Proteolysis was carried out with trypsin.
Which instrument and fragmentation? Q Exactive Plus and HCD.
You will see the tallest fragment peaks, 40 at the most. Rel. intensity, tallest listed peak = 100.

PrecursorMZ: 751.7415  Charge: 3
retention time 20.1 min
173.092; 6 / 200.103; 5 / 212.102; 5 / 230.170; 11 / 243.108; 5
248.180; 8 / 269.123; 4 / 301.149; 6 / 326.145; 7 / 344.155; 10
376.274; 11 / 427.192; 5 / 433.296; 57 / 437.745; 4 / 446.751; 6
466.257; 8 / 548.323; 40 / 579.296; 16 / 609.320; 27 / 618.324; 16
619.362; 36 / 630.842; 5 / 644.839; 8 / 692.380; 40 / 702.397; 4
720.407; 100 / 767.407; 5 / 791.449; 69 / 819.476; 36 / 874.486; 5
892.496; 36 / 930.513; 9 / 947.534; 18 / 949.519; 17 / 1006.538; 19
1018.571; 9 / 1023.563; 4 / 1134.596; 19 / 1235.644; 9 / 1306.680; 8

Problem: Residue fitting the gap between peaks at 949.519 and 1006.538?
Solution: A residue mass of 57.021, that of glycine (G), matches the observed gap of 57.019.

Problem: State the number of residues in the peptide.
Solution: Residue count: 18.

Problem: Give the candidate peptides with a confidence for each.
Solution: (tmt)-GYEIVTGGQTAQVTADGK(tmt), 0.99

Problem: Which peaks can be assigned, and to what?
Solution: 376.274 y1 +K(tmt), 433.296 y2 +G, 548.323 y3 +D, 619.362 y4 +A, 720.407 y5 +T, 819.476 y6 +V, 947.534 y7 +Q, 1018.571 y8 +A, 579.296 b3 +(tmt)-GYE, 692.380 b4 +I, 791.449 b5 +V, 892.496 b6 +T, 949.519 b7 +G, 1006.538 b8 +G, 1134.596 b9 +Q, 1235.644 b10 +T, 1306.680 b11 +A, 702.397 y5-H2O, 930.513 y7-NH3, 874.486 b6-H2O, 173.092 internal TA, 200.103 internal AQ, 243.108 internal GGQ, 301.149 internal QTA, 344.155 internal TGGQ, 230.170 whole tag

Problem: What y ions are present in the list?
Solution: y1, y2, y3, y4, y5, y6, y7 and y8.

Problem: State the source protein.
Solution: aldehyde dehydrogenase (NAD(+)) (CTHT_0001500, G0RZ29, Chaetomium thermophilum), residues 339 to 356.